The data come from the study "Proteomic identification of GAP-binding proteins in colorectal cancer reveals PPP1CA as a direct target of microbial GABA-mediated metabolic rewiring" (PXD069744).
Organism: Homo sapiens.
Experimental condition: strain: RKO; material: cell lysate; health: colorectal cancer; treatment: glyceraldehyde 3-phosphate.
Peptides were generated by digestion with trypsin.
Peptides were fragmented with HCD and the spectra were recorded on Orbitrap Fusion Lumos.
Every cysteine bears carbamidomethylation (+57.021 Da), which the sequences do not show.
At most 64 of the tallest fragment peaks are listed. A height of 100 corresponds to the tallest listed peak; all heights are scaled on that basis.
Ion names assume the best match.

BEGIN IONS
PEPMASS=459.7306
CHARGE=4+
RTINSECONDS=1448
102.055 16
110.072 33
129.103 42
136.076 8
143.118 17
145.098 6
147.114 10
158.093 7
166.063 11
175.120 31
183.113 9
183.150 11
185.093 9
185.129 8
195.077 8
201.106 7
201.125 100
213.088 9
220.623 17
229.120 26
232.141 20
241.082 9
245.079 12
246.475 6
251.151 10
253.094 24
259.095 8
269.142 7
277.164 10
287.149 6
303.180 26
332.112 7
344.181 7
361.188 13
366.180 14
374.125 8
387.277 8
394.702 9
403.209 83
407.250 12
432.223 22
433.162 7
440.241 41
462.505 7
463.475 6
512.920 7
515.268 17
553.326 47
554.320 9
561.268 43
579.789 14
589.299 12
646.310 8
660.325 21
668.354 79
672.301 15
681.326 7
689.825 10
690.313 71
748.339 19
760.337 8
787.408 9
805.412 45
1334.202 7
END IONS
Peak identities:
| m/z | ion |
|---|---|
| 175.120 | y1 |
| 303.180 | y2 |
| 440.241 | y3 |
| 220.623 | y3^2+ |
| 553.326 | y4 |
| 277.164 | y4^2+ |
| 668.354 | y5 |
| 805.412 | y6 |
| 403.209 | y6^2+ |
| 269.142 | y6^3+ |
| 646.310 | y10^2+ |
| 689.825 | y11^2+ |
| 660.325 | b6 |
| 158.093 | y1-17 |
| 787.408 | y6-18 |
| 515.268 | y8-18^2+ |
| 579.789 | y9-18^2+ |
| 201.125 | int VE-28 |
| 229.120 | int VE |
| 241.082 | int EE-18 |
| 245.079 | int DE |
| 251.151 | int IH |
| 253.094 | int HD |
| 259.095 | int EE |
| 332.112 | int SDE |
| 366.180 | int IHD |
| 374.125 | int DEE |
| 433.162 | int ETSD |
| 102.055 | immonium E |
| 110.072 | immonium H |
Sequence: KVETSDEEIHDLHQR, 99%
Chemical formula: C76H122N24O29 | Calculated monoisotopic mass: 1834.8810 Da | Bond coverage: 9 of 14 | Source protein: Epoxide hydrolase 1 (EPHX1, P07099) | Residues: 52-66 | Organism: Homo sapiens | Observed mass: 1834.893 Da | Order taken from the database: K1-T4, E7-I9